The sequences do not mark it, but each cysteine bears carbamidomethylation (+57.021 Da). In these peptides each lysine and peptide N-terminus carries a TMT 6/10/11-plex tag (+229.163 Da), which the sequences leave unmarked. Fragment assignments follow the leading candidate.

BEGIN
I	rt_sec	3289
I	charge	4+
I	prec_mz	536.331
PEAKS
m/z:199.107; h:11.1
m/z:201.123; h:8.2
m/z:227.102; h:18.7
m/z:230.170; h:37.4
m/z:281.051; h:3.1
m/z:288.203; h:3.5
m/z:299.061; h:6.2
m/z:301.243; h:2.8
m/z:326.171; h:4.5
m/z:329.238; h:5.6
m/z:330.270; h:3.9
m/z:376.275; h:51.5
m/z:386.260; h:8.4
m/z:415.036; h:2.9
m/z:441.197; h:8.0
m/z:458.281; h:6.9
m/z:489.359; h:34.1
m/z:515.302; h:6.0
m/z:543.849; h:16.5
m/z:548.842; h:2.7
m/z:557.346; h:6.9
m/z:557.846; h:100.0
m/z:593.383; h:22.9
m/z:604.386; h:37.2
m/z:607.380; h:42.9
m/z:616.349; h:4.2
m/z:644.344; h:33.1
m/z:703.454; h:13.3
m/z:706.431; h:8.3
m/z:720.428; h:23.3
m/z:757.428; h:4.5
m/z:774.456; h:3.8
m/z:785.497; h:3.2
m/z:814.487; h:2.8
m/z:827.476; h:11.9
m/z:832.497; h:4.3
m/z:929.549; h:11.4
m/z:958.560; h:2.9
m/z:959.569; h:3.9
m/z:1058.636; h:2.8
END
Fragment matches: y1 = 376.275 | y2 = 489.359 | y3 = 604.386 | y4 = 703.454 | y5 = 832.497 | y6 = 929.549 | b1 = 329.238 | b2 = 458.281 | b3 = 515.302 | b4 = 644.344 | b5 = 757.428 | b6 2+ = 557.846 | b7 2+ = 607.380 | b9 2+ = 720.428 | b11 2+ = 827.476 | y5-H2O = 814.487 | b6-H2O 2+ = 548.842 | a1 = 301.243 | a4 = 616.349 | PE-CO internal = 199.107 | PE internal = 227.102 | VPE internal = 326.171 | PEVD internal = 441.197 | tag ion = 230.170
What it could be:
- VEGEIKVPEVDIK (99%)
Mods: only the fixed ones; Elemental formula: C89[13C]12H171N18[15N]3O28; Monoisotopic mass: 2141.2916 Da; Bonds covered: 12 of 12; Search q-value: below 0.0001; From protein: AHNAK nucleoprotein (Ahnak, E9Q616); Species: Mus musculus; Measured neutral mass: 2141.295 Da

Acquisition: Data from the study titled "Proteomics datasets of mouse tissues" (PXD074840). Species sampled: Mus musculus. Sample details: strain: C57BL/6N; sex: male and female mixed in TMT set. Cleaved with trypsin. Which instrument and fragmentation? Orbitrap Exploris 240 and HCD.